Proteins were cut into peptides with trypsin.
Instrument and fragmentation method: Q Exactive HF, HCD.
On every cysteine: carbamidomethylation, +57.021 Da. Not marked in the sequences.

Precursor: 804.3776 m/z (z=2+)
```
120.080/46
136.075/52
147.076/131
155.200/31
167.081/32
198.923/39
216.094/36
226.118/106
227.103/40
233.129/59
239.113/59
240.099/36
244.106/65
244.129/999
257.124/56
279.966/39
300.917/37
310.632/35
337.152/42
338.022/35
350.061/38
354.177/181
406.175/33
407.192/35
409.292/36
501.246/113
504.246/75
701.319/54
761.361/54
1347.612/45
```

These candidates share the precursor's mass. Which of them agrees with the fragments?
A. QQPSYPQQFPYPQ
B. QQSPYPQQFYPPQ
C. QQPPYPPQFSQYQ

QQPSYPQQFPYPQ, candidate A. How many b and y ions does each candidate match? 7 for A, 5 for B and 3 for C.

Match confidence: 99%
Peak assignments: y(2)+ 244.129; b(3)+ 354.177; y(1)+ 147.076; internal PQQF 501.246; y(2)-H2O+ 226.118; y(4)+ 504.246; b(2)-H2O+ 239.113; b(2)+ 257.124; internal PQQFPY 761.361; b(6)+ 701.319; immonium Y 136.075; immonium F 120.080; b(11)-NH3+ 1347.612; b(3)-NH3+ 337.152; y(2)-NH3+ 227.103; b(2)-NH3+ 240.099; y(3)+ 407.192